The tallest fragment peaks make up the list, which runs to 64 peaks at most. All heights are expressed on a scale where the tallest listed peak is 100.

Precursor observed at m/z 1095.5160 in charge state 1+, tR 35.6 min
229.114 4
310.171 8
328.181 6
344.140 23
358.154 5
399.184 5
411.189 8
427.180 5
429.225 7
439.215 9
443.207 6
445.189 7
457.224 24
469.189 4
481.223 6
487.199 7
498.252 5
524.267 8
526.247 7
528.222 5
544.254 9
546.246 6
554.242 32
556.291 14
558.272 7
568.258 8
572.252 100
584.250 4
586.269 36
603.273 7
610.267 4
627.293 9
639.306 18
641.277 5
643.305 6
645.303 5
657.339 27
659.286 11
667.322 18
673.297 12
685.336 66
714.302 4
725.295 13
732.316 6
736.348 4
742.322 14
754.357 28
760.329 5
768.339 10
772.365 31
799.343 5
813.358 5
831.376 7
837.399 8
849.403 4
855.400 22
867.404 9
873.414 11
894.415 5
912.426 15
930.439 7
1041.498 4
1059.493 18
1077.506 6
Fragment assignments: 411.19 = y4; 524.27 = y5; 639.31 = y6; 768.34 = y7; 867.40 = y8; 229.11 = b2; 328.18 = b3; 457.22 = b4; 572.25 = b5; 685.34 = b6; 772.37 = b7; 873.41 = b8; 930.44 = b9; 849.40 = y8-H2O; 554.24 = b5-H2O; 667.32 = b6-H2O; 754.36 = b7-H2O; 855.40 = b8-H2O; 912.43 = b9-H2O; 429.23 = a4; 544.25 = a5; 657.34 = a6; 1077.51 = prec-H2O; 344.14 = internal VED; 358.15 = internal EDI; 443.21 = internal VVED; 445.19 = internal EDIS
Peptide candidates:
1) EVVEDISTGF (prob. 99%)
Mods: none; Formula: C48H74N10O19; Calculated mass: 1094.5132 Da; Mass error: -4.1 ppm; Matched intensity: 64%; Bond coverage: 8 of 9; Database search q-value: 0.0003; From protein: Tyrosine-protein kinase ITK/TSK (ITK, Q08881); Position in protein: 566-575; Organism: Homo sapiens

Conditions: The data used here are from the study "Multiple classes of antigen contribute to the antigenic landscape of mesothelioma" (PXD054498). The origin of the sample is Homo sapiens. The sample: material: pleural effusion cells; clinical group: epithelioid malignant pleural mesothelioma; extract: HLA class I peptides (W6/32 immunoprecipitation). The peptides were not produced by a protease digestion step. The peptides were measured on Bruker Daltonics timsTOF series.